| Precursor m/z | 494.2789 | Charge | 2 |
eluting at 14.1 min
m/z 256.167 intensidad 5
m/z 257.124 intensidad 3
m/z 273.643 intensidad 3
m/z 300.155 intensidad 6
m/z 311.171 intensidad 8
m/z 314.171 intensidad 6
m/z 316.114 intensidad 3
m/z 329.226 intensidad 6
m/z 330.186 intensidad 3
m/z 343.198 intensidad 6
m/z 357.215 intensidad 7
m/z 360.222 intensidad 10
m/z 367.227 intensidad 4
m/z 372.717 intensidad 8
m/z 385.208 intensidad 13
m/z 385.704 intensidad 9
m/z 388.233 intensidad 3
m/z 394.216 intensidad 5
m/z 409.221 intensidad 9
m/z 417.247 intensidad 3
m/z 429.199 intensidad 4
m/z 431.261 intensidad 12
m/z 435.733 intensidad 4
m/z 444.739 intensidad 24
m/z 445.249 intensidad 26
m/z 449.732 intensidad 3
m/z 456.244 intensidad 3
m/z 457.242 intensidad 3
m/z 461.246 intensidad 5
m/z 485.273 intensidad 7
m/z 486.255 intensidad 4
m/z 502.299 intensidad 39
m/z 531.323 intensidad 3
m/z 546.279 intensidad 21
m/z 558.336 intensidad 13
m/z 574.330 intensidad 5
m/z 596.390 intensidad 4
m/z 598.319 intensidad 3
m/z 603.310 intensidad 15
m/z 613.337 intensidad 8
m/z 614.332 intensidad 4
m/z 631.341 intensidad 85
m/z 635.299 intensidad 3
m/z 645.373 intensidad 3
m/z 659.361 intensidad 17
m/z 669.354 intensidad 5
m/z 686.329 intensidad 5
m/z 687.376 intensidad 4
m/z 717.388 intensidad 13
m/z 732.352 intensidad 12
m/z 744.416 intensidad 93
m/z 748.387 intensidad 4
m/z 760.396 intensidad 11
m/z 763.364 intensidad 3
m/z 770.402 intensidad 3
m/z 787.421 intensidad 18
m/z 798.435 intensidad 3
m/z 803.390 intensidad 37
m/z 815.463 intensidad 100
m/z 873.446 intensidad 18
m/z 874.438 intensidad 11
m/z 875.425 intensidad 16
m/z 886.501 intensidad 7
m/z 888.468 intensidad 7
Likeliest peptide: TAALEAANVK, 99%
Chemical formula: C42H74N12O15
Monoisotopic mass: 986.5397 Da
Protein: histidine kinase (MXAN_0928, Q1DDT4)
Location: 59-68
Protein's organism: Myxococcus xanthus
Precursor neutral mass: 986.543 Da
Stretches of unproven order: N8-K10
Explained peaks:
815.463	y8
631.341	y6
502.299	y5
385.208	int. AALE
431.261	y4
360.222	y3
613.337	y6-H2O
372.717	y7(2+)
485.273	parent-H2O(2+)
357.215	b4
886.501	y9
343.198	y3-NH3
314.171	int. ALE
256.167	int. AAL
486.255	b5
257.124	int. AAN
798.435	y8-NH3
Probable second peptide in the scan: IEGELGAAAR (2+, m/z 493.77): b3 300.155, y4 388.233, b4 429.199, y5 445.249, y6 558.336, y7 687.376, y9 873.446

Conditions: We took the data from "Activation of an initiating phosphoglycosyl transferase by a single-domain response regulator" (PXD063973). The sample was taken from Myxococcus xanthus DK 1622. Recorded for this sample: strain: DK1622 background; material: cells. The proteins underwent trypsin digestion. Precursors were fragmented using HCD; instrument: Orbitrap Exploris 480.